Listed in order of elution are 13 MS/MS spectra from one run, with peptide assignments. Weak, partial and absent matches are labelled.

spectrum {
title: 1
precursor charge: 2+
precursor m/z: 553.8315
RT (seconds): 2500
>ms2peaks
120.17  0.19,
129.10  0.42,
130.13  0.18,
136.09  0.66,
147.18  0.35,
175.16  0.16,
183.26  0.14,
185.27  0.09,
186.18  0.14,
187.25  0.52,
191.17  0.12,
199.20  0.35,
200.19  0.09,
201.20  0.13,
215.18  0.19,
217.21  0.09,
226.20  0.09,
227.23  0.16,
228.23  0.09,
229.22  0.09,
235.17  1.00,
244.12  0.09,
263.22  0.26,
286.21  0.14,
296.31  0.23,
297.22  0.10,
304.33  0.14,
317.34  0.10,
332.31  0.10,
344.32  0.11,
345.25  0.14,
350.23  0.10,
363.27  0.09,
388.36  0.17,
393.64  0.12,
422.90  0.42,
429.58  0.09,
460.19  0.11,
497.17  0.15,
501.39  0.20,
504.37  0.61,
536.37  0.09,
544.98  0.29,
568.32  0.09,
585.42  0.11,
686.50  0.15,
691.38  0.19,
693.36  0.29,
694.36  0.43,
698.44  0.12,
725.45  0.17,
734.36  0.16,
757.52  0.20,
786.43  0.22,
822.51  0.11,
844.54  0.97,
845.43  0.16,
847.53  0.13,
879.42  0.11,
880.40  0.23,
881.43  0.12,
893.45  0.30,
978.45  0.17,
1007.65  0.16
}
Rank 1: VYSAK(cam)IAGIK (0.45); else VYSAK(cam)IAGLK (0.45)
Assignments under the best match:
129.10,y1-H2O
136.09,immonium Y
147.18,y1
235.17,a2
263.22,b2
317.34,y3
332.31,b3-H2O
350.23,b3
388.36,y4
422.90,y8++
501.39,y5
504.37,y9++
544.98,parent-H2O++
686.50,y6
757.52,y7
844.54,y8
845.43,y8 isotope
847.53,b8
1007.65,y9

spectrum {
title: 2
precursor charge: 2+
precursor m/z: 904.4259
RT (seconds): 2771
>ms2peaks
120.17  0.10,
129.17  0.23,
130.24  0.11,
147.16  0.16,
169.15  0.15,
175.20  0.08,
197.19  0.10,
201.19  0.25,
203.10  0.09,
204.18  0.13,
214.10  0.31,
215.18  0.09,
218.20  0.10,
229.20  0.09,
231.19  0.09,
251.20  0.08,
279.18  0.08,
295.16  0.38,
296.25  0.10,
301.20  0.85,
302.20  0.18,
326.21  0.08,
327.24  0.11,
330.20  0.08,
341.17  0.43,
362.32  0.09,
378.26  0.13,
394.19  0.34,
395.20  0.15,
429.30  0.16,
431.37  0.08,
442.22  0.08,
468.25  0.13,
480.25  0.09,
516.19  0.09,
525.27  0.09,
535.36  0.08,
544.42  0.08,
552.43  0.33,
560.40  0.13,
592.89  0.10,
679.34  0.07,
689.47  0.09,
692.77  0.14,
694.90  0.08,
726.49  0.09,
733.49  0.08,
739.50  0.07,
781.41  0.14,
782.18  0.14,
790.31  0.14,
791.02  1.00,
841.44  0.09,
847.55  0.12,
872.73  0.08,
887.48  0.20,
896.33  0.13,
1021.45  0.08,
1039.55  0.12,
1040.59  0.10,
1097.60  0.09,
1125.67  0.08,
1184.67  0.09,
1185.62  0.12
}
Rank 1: FM(ox)VMVSSNN(deam)GQQHIAK (0.85)
Matched intensity: 19%; Residues the ladder does not order: F1-M2, S7-N9, G10-Q12
Assignments:
129.17,y1-H2O
147.16,y1
218.20,y2
295.16,b2
394.19,b3
468.25,y4
525.27,b4
592.89,y11++
739.50,b13++
781.41,y7
1097.60,y10
1184.67,y11

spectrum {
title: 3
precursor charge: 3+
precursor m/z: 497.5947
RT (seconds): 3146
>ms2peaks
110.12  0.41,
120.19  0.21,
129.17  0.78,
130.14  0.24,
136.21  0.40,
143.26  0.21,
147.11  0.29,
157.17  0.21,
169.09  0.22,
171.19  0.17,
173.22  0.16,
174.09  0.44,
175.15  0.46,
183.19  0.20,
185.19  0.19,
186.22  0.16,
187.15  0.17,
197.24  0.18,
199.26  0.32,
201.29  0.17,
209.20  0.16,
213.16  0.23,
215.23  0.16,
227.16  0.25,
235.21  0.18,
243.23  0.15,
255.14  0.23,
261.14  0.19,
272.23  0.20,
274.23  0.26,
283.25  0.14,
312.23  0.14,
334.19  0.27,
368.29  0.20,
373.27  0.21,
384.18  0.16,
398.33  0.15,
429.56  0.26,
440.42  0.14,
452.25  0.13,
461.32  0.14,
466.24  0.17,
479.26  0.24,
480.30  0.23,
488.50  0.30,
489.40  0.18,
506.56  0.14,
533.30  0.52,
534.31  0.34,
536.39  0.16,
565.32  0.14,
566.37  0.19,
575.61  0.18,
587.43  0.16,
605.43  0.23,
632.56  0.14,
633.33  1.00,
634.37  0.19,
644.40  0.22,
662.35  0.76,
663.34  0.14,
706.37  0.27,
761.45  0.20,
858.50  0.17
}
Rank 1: KLEM(diox)VPVEC(cam)VVR (0.90)
Matched intensity: 27%; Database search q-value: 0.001; Residues the ladder does not order: K1-M4
Assignments:
157.17,y1-H2O
175.15,y1
274.23,y2
373.27,y3
479.26,y8++
533.30,y4
633.33,b5
634.37,b5 isotope
662.35,y5
663.34,y5 isotope
761.45,y6
858.50,y7

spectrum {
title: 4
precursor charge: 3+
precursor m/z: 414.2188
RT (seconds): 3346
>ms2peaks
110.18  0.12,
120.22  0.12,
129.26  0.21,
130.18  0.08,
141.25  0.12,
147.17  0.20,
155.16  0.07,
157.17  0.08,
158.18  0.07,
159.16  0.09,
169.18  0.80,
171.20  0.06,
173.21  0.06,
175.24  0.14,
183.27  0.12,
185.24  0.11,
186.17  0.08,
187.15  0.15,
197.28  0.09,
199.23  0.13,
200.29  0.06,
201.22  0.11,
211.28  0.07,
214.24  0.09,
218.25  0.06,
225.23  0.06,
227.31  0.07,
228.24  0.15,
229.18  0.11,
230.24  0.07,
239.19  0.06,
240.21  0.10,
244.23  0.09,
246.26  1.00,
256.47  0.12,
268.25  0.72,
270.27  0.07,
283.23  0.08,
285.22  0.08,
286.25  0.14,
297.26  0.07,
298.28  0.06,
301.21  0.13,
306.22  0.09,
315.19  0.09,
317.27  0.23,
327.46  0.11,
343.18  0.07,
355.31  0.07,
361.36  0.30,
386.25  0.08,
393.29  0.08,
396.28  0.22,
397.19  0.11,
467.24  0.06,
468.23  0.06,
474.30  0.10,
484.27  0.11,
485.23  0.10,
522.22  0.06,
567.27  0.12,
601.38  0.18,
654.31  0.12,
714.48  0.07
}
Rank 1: (+26)-AAHSFNLLDAR (0.90)
Matched intensity: 37%; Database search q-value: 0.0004; Residues the ladder does not order: A1-A2, F5-N6
Assignments:
110.18,immonium H
120.22,immonium F
141.25,a2
157.17,y1-H2O
169.18,b2
175.24,y1
197.28,b4++
228.24,y2-H2O
246.26,y2
306.22,b3
361.36,y3
393.29,b4
474.30,y4
654.31,b6

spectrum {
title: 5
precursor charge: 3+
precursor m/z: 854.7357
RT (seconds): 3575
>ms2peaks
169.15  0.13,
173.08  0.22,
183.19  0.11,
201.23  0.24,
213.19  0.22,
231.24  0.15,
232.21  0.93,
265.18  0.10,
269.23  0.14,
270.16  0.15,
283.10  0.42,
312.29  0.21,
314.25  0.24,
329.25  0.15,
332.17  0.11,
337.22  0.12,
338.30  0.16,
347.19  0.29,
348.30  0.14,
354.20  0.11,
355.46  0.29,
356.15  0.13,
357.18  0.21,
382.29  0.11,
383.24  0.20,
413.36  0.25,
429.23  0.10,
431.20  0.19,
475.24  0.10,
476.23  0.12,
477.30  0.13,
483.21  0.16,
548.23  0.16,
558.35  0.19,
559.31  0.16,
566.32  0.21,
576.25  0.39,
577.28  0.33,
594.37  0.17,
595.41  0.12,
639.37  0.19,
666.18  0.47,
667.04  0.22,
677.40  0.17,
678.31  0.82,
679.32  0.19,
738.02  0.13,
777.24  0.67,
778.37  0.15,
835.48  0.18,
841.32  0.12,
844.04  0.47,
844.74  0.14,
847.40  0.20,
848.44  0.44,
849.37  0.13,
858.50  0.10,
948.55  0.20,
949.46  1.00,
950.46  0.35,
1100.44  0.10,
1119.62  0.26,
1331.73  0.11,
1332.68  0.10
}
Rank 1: VTETYPANPNGSPDGITAVTTEN(deam)GR (0.99)
Matched intensity: 57%; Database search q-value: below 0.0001; Residues the ladder does not order: V1-T2, E3-T4, P6-N8, P9-S12, P13-D14, G15-I16, G24-R25
Assignments:
173.08,a2
183.19,b2-H2O
201.23,b2
232.21,y2
347.19,y3
431.20,b4
475.24,y9++
476.23,y4
566.32,a5
576.25,b5-H2O
577.28,y5
594.37,b5
666.18,y13++
678.31,y6
679.32,y6 isotope
777.24,y7
778.37,y7 isotope
844.04,y17++
848.44,y8
849.37,y8 isotope
949.46,y9
950.46,y9 isotope
1119.62,y11
1331.73,y13
1332.68,y13 isotope

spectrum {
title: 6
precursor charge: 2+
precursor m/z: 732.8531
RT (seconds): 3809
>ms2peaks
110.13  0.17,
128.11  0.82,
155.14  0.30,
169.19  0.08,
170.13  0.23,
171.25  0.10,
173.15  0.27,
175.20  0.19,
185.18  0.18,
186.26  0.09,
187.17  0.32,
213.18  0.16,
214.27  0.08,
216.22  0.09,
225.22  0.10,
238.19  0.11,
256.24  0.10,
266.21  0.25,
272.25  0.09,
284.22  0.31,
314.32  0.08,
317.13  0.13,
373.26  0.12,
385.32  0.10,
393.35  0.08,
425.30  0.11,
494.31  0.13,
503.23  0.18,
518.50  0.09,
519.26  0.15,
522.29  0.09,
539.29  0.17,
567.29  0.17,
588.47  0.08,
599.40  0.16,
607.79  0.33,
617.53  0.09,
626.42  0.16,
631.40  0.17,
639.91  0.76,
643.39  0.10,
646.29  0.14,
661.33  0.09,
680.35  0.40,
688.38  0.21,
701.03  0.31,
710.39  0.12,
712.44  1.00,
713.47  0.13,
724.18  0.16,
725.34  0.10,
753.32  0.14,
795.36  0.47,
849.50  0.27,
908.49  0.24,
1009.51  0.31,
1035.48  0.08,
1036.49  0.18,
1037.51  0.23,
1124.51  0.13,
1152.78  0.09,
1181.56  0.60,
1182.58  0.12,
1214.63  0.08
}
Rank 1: (ac)-LQGDTLDGETAFR (0.75)
Assignments:
128.11,a1
175.20,y1
256.24,a2
266.21,b2-H2O
284.22,b2
393.35,y3
494.31,y4
539.29,b5-H2O
680.35,y6
795.36,y7
908.49,y8
1009.51,y9
1124.51,y10
1181.56,y11
1182.58,y11 isotope

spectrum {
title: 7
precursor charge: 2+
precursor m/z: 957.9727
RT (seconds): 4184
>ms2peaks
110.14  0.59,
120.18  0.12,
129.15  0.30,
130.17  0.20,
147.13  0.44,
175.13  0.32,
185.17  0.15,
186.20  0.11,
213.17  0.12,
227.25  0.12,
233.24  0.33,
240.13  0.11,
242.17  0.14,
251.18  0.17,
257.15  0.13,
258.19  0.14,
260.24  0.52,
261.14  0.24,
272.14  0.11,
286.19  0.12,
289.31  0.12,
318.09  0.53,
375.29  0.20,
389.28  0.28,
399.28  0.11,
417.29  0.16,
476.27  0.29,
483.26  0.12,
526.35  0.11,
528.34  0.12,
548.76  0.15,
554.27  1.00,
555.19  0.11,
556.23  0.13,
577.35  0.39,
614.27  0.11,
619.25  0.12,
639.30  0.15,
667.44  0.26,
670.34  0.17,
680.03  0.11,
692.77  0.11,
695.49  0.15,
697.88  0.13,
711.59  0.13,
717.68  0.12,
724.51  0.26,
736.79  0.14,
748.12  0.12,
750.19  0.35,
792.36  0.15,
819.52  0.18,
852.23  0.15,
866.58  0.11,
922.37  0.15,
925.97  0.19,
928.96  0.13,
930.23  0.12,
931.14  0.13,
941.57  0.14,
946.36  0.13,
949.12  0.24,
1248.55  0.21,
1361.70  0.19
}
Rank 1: (+26)-AYGVHLGQEDLETTDLK (0.80)
Assignments:
110.14,immonium H
129.15,y1-H2O
147.13,y1
233.24,a2
242.17,y2-H2O
260.24,y2
261.14,b2
318.09,b3
375.29,y3
389.28,a4
399.28,b4-H2O
417.29,b4
476.27,y4
526.35,a5
548.76,b10++
554.27,b5
555.19,b5 isotope
577.35,y5
639.30,a6
667.44,b6
724.51,b7
750.19,y13++
819.52,y7
949.12,parent-H2O++
1248.55,y11
1361.70,y12

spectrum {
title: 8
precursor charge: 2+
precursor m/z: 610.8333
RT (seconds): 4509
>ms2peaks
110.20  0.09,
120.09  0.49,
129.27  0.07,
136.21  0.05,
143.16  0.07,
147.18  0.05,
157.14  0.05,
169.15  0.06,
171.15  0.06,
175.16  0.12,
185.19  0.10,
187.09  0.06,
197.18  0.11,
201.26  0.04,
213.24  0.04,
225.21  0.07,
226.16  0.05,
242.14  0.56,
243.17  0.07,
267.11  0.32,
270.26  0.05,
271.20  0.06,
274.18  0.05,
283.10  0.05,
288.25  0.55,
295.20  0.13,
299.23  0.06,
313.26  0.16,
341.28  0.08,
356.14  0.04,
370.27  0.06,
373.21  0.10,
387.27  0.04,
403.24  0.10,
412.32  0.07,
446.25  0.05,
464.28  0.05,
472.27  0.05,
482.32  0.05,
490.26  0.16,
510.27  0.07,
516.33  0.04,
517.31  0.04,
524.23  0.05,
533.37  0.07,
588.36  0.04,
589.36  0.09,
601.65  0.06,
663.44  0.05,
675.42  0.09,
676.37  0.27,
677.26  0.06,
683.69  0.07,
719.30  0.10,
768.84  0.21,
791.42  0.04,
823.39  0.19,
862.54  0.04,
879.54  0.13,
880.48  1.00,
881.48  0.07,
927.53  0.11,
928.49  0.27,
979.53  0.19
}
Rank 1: AGLVGFSVSN(deam)LR (0.99)
Matched intensity: 57%; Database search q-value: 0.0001; Residues the ladder does not order: A1-L3
Assignments:
120.09,immonium F
157.14,y1-H2O
175.16,y1
242.14,b3
270.26,y2-H2O
271.20,y2-NH3
288.25,y2
313.26,a4
341.28,b4
370.27,a5
403.24,y3
412.32,y7++
472.27,y4-H2O
490.26,y4
517.31,a6
589.36,y5
676.37,y6
677.26,y6 isotope
823.39,y7
862.54,y8-H2O
880.48,y8
881.48,y8 isotope
979.53,y9

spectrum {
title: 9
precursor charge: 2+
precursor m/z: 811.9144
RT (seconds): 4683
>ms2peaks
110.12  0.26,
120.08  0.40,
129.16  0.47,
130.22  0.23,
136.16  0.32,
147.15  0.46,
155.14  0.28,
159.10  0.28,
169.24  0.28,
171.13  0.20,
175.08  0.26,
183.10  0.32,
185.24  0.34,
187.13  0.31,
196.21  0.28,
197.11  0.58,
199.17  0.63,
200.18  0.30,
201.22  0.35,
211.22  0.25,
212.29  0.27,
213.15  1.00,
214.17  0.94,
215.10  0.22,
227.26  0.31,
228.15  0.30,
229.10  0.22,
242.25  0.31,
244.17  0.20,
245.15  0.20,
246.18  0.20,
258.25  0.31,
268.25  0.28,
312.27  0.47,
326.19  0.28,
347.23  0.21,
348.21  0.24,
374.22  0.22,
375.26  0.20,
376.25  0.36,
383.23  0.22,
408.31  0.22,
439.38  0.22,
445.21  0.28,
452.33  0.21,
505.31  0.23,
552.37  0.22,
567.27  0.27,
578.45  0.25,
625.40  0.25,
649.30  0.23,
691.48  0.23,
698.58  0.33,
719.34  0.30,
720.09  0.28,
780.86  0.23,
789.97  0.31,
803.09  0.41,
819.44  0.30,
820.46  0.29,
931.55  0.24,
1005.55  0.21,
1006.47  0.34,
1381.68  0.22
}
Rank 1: QLPDYWGLAGISSSK selected as M+1 (0.75)
Assignments:
129.16,y1-H2O
136.16,immonium Y
147.15,y1
159.10,immonium W
242.25,b2
408.31,y4
578.45,y6
649.30,y7
819.44,y9
1005.55,y10

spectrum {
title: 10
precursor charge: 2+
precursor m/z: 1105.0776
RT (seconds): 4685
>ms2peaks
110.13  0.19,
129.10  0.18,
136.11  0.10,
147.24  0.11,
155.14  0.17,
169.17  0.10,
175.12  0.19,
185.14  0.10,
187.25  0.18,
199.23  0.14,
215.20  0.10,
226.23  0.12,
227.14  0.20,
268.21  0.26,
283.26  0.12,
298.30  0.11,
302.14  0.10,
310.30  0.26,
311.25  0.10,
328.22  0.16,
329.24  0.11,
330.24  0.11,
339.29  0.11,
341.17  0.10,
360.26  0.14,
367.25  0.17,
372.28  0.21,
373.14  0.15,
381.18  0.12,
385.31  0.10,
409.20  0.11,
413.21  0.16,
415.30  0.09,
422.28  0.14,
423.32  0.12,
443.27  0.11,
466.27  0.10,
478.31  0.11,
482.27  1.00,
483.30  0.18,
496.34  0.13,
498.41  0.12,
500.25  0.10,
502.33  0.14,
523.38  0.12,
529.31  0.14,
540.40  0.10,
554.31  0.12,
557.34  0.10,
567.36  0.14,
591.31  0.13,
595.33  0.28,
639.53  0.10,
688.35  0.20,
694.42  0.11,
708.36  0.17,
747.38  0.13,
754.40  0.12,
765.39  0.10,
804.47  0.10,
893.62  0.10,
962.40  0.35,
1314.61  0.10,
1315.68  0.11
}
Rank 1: (+26)-AGLVDILGASGAENVQGEVQQK (0.40)
Assignments:
129.10,y1-H2O
147.24,y1
155.14,b2
268.21,b3
339.29,a4
367.25,b4
385.31,y3-H2O
482.27,b5
483.30,b5 isotope
502.33,y4
567.36,a6
595.33,b6
688.35,y6
708.36,b7
747.38,b8-H2O
765.39,b8
962.40,b11-H2O or y19-H2O++

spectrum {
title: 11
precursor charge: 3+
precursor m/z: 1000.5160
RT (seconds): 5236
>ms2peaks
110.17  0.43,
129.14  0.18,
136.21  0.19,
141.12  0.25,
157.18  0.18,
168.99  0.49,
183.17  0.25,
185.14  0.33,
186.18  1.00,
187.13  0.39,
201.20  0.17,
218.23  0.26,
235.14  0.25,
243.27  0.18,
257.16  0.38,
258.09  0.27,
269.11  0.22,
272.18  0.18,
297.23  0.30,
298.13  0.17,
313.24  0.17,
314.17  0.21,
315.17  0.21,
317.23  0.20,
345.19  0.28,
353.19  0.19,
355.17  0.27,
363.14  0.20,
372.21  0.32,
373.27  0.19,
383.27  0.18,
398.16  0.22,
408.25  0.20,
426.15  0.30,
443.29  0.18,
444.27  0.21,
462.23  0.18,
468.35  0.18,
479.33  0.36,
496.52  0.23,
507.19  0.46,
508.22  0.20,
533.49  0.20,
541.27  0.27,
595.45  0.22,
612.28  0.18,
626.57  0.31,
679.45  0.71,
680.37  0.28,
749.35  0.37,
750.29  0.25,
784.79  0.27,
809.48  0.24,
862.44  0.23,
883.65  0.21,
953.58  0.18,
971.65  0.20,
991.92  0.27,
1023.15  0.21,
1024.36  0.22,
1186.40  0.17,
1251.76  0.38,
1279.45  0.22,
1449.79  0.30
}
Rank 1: ANAGEN(deam)ALTLAC(cam)LLHPTPALSGFPHQVAK (0.65); else AN(deam)AGENALTLAC(cam)LLHPTPALSGFPHQVAK (0.15)
Assignments under the best match:
110.17,immonium H
129.14,y1-H2O or b3++
186.18,b2
201.20,y2-NH3
218.23,y2
257.16,b3
314.17,b4
317.23,y3
443.29,b5
541.27,b6-NH3
612.28,b7-NH3
626.57,y12++
679.45,y6
680.37,y6 isotope
809.48,y7-NH3
883.65,y8
953.58,y9-NH3
1186.40,y22++
1251.76,y12
1279.45,y24++
1449.79,y14

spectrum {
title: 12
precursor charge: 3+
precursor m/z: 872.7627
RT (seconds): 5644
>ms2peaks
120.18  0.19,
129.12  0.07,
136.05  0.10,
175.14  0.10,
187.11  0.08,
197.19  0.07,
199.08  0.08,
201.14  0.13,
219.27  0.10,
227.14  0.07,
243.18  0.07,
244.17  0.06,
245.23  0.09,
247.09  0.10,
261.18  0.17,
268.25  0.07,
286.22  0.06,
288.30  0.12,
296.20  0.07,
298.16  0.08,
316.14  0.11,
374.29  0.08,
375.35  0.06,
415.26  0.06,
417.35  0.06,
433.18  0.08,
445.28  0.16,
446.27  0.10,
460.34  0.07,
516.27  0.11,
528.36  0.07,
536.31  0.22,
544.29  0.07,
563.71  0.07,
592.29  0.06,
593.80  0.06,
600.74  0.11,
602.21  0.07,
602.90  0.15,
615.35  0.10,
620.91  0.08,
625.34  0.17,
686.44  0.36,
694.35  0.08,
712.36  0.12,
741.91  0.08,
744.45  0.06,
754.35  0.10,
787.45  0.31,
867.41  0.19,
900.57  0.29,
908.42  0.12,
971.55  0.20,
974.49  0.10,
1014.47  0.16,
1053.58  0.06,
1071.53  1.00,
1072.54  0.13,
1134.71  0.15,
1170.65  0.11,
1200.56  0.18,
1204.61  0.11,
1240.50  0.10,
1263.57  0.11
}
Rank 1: no peptide assigned

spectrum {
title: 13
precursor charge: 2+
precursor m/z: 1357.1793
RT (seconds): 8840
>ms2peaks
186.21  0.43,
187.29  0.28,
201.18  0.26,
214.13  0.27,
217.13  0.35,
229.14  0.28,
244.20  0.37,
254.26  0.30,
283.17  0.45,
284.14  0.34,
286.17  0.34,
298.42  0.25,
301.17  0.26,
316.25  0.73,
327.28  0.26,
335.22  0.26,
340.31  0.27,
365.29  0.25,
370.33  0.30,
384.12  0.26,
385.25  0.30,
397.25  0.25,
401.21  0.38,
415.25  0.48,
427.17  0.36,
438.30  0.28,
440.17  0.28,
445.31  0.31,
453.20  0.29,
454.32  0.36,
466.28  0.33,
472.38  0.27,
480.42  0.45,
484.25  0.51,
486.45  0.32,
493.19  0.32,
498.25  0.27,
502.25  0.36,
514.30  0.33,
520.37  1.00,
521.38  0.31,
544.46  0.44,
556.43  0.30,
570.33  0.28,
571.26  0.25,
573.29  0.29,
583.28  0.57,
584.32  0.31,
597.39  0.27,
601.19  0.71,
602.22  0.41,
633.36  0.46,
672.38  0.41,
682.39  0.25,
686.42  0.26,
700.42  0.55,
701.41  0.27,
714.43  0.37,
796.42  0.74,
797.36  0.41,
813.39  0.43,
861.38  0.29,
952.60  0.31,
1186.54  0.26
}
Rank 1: SEVVEGVIVEEGSVISM(ox)GVYLGQSTK selected as M+1 (0.90)
Matched intensity: 39%; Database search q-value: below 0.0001; Residues the ladder does not order: S1-E2, V9-I15, S16-M17, G18-V19, G22-Q23, S24-K26
Assignments:
217.13,b2
316.25,b3
335.22,y3
397.25,b4-H2O
415.25,b4
520.37,y5
521.38,y5 isotope
544.46,b5
573.29,a6
583.28,b6-H2O
601.19,b6
633.36,y6
682.39,b7-H2O
700.42,b7
701.41,b7 isotope
796.42,y7
797.36,y7 isotope
813.39,b8
952.60,y9
1186.54,y11

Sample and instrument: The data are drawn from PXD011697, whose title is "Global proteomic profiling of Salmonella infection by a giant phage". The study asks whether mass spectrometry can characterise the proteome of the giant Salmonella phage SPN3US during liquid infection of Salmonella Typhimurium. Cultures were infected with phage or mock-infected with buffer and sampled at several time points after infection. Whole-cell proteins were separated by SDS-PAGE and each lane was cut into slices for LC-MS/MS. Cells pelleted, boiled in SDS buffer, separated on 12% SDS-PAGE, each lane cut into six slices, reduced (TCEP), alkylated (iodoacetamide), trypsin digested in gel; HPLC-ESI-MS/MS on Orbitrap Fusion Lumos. Recorded for this sample: organism: Salmonella enterica serovar Typhimurium; material: cells; medium: M9CA medium with glucose. The enzyme used for digestion was trypsin. The instrument used was Orbitrap Fusion Lumos. Fragment masses are of low resolution, good to about 0.5 m/z.